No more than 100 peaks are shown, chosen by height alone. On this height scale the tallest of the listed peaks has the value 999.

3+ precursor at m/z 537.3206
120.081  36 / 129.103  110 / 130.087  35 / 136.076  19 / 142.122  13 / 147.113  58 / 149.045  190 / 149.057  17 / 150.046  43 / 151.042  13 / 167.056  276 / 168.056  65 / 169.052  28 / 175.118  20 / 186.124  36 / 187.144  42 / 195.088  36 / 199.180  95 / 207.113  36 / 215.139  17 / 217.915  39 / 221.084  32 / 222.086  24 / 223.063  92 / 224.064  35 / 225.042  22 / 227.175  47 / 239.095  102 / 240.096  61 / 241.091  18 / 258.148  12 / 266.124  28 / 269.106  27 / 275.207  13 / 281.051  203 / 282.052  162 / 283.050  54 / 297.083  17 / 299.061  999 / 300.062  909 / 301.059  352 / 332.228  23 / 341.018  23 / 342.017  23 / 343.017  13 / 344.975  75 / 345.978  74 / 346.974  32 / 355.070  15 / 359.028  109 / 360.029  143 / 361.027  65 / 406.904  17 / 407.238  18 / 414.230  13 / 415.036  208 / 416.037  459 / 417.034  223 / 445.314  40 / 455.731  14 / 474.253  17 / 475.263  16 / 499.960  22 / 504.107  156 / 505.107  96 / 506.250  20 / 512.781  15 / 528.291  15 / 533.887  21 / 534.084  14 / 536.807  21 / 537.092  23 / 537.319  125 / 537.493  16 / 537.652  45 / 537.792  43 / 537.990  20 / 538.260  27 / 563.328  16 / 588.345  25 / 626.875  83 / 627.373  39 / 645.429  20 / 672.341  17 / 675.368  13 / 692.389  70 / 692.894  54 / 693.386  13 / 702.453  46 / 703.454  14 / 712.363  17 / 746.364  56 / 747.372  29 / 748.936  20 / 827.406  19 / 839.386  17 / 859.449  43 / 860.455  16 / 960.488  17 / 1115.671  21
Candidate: LLMHGKEVGSIIGKK (0.90)
Modified residues: none | Molecular formula: C72H128N20O19S | Explained intensity: 13% | Backbone bonds with an ion: 10 of 14 | Neutral mass: 1608.940 Da
What each peak is: precursor+++ = 537.32, y1-H2O+ = 129.10, a2+ = 199.18, y12++ = 626.88, y13++ = 692.39, y1+ = 147.11, y13++ M+1 = 692.89, b2+ = 227.18, y7+ = 702.45, precursor+++ M+1 = 537.65, y4+ = 445.31, y12++ M+1 = 627.37, y1-NH3+ = 130.09, y3+ = 332.23, y11+ = 1115.67, y6+ = 645.43, precursor+++ M+2 = 537.99, y14++ = 748.94, b9-H2O++ = 474.25, y7+ M+1 = 703.45, y2+ = 275.21

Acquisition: Taxon: Mus musculus. Sample details: strain: NRAS-mutated mouse melanoma cells; material: cultured melanoma cells; medium: HAM F-12 with 10% fetal bovine serum; extract: anti-ARAF immunoprecipitation, on-bead tryptic digest. The digestion used trypsin. Spectra from Q Exactive HF-X, fragmentation method HCD.